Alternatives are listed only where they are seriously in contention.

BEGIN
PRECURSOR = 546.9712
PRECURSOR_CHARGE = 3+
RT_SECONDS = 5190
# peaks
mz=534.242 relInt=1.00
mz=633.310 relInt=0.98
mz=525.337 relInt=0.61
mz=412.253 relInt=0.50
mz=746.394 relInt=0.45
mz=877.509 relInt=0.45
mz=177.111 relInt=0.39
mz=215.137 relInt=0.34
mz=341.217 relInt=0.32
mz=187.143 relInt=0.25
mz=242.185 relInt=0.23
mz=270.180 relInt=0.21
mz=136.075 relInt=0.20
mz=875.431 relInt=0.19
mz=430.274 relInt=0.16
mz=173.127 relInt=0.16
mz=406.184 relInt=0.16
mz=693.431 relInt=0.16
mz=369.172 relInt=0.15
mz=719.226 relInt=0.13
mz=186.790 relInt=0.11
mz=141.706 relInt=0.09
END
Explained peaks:
406.184	y3 +AC(cam)R
534.242	y4 +Q
633.310	y5 +V
746.394	y6 +L
875.431	y7 +E
270.180	b2 +(cam)-VL
341.217	b3 +A
412.253	b4 +A
525.337	b5 +L
693.431	b7 +PA
242.185	a2
369.172	int(PAAE)
Sequences that fit:
- (cam)-VLAALPAAELVQAC(cam)R 75%
Neutral mass: 1637.892 Da

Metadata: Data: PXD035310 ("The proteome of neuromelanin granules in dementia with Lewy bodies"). Sample source (organism): Homo sapiens. Digestion: trypsin. Tandem mass spectra were obtained on Orbitrap Fusion Lumos by means of HCD fragmentation.